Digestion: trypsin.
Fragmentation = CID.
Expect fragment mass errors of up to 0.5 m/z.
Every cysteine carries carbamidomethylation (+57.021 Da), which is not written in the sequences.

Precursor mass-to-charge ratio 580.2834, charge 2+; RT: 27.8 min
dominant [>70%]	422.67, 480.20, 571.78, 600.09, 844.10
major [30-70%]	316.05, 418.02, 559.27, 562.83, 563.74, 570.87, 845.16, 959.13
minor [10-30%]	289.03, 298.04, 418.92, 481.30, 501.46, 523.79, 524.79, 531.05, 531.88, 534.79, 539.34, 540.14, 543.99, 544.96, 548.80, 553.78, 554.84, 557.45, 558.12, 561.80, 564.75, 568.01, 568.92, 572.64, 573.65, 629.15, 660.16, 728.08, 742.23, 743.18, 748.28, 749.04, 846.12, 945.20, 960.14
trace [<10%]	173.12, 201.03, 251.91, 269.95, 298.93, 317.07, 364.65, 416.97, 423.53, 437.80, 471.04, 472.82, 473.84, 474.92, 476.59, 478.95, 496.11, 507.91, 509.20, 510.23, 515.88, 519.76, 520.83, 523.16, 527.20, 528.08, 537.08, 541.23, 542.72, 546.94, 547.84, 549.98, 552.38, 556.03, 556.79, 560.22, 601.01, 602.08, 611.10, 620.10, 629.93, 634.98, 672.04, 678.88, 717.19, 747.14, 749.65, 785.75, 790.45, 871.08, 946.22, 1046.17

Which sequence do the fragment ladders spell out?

The neutral mass calculated from the precursor m/z 580.2834 and charge 2+ is 1158.552 Da.

y ions, from the C-terminus, starting at water plus a proton (19.018):
y2 289.03: +270.01 = a gap that could be N + R
y3 418.02: +128.99 = E
y4 531.05: +113.03 = L/I
y5 660.16: +129.11 = E
y6 747.14: +86.98 = S
y7 844.10: +96.96 = P
y8 959.13: +115.03 = D
y9 1046.17: +87.04 = S
Spacing between the final y ion and MH+: 113.39 = L/I

Reading the b ions from the N-terminus, with a proton (1.007) as the start:
b2 201.03: +200.02 = a gap that could be A + E, or L/I + S, or T + V
b3 316.05: +115.02 = D
b ion 629.15: +313.10 = a stretch of undetermined residues
b ion 742.23: +113.08 = L/I
b ion 871.08: +128.85 = E
Spacing between the final b ion and MH+ minus water: 270.47 = a gap that could be N + R

What the steps support is LSDPSELE[270.01 Da]; they leave the rest open. Read L as L or I.

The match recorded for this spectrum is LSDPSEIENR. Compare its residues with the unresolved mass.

270.01 Da is NR, whose residues add up to 270.144.
The peptide's calculated mass is 1158.552 Da.

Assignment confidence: 0.99
Identified fragments: 289.03 y2, 418.02 y3, 531.05 y4, 660.16 y5, 747.14 y6, 844.10 y7, 422.67 y7++, 959.13 y8, 480.20 y8++, 1046.17 y9, 523.79 y9++, 201.03 b2, 316.05 b3, 629.15 b6, 742.23 b7, 871.08 b8, 298.04 b3-H2O, 611.10 b6-H2O, 570.87 precursor-H2O++, 418.92 y3 13C, 845.16 y7 13C, 960.14 y8 13C